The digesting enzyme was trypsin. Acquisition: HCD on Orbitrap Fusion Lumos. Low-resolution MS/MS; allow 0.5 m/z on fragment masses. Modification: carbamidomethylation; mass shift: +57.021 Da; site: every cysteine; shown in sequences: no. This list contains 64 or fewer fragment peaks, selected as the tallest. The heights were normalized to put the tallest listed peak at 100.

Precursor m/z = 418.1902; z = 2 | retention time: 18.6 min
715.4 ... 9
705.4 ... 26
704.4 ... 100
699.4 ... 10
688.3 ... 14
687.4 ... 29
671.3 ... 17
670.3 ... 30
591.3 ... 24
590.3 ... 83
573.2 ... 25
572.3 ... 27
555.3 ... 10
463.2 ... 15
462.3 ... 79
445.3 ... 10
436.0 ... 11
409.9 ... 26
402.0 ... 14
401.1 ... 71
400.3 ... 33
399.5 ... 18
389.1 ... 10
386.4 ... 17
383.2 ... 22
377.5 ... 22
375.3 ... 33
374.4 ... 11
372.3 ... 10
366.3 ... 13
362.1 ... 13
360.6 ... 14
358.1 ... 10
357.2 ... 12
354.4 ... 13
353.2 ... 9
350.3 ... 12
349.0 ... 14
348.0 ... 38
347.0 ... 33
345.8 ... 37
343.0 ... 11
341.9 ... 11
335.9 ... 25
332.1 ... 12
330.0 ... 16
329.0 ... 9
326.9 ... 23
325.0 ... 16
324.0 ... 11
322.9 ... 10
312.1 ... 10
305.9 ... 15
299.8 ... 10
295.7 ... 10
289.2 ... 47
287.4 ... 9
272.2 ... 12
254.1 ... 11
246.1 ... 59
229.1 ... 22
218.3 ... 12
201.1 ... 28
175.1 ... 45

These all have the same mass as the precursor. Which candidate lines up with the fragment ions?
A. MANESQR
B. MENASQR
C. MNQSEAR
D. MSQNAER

Answer: C, MNQSEAR. Matched b and y ion counts: 2 for A, 3 for B, 8 for C and 4 for D.

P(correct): 99%
Identified fragments:
| m/z | ion |
|---|---|
| 175.1 | y1 |
| 229.1 | b2-17 |
| 246.1 | b2 or y2 |
| 357.2 | b3-17 |
| 375.3 | y3 |
| 462.3 | y4 |
| 463.2 | y4 iso1 |
| 572.3 | y5-18 or b5-18 |
| 590.3 | y5 |
| 591.3 | y5 iso1 |
| 687.4 | y6-17 |
| 688.3 | y6-17 iso1 |
| 704.4 | y6 |
| 705.4 | y6 iso1 |